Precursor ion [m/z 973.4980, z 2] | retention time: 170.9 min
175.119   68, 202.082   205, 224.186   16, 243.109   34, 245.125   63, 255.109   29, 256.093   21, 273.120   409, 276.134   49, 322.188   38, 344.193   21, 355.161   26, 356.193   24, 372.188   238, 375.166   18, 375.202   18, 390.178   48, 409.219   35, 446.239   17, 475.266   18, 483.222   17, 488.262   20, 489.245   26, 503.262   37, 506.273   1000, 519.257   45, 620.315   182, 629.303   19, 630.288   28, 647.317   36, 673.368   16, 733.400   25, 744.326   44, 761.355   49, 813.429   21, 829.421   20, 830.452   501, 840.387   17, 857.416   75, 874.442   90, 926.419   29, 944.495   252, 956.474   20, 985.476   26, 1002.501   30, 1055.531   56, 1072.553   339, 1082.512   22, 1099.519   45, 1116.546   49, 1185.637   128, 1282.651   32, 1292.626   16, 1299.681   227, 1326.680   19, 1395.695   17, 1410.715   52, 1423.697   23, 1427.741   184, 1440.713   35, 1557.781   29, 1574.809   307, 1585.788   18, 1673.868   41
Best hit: NSAVFQNIQNPLNPSFR 99%
Modifications: none
Elemental formula: C86H132N26O26
Monoisotopic mass: 1944.9806 Da
Error: +0.4 ppm
Matched intensity: 96%
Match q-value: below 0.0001
Taxon: Drosophila melanogaster
Measured neutral mass: 1944.981 Da
Marked peaks:
175.119   68 "y1", 202.082   205 "b2", 224.186   16 "?", 243.109   34 "internal-QN", 245.125   63 "a3", 255.109   29 "b3-H2O", 256.093   21 "b3-NH3", 273.120   409 "b3", 276.134   49 "internal-FQ", 322.188   38 "y2", 344.193   21 "a4", 355.161   26 "b4-NH3", 356.193   24 "internal-QNI", 372.188   238 "b4", 375.166   18 "?", 375.202   18 "internal-VFQ", 390.178   48 "internal-FQN", 409.219   35 "y3", 446.239   17 "internal-AVFQ", 475.266   18 "?", 483.222   17 "?", 488.262   20 "y4-H2O", 489.245   26 "y4-NH3", 503.262   37 "internal-FQNI", 506.273   1000 "y4", 519.257   45 "b5", 620.315   182 "y5", 629.303   19 "b6-H2O", 630.288   28 "b6-NH3", 647.317   36 "b6", 673.368   16 "?", 733.400   25 "y6", 744.326   44 "b7-NH3", 761.355   49 "b7", 813.429   21 "y7-NH3", 829.421   20 "?", 830.452   501 "y7", 840.387   17 "?", 857.416   75 "b8-NH3", 874.442   90 "b8", 926.419   29 "?", 944.495   252 "y8", 956.474   20 "?", 985.476   26 "b9-NH3", 1002.501   30 "b9", 1055.531   56 "y9-NH3", 1072.553   339 "y9", 1082.512   22 "?", 1099.519   45 "b10-NH3", 1116.546   49 "b10", 1185.637   128 "y10", 1282.651   32 "y11-NH3", 1292.626   16 "?", 1299.681   227 "y11", 1326.680   19 "b12", 1395.695   17 "?", 1410.715   52 "y12-NH3", 1423.697   23 "b13-NH3", 1427.741   184 "y12", 1440.713   35 "b13", 1557.781   29 "y13-NH3", 1574.809   307 "y13", 1585.788   18 "?", 1673.868   41 "y14"

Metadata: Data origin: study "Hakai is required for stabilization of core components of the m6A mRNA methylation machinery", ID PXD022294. The sample analysed here came from Drosophila melanogaster. The sample: strain: S2R+; material: cells; genotype: control knockdown (lacZ dsRNA). The sample was digested using trypsin. Acquisition: HCD on Q Exactive Plus.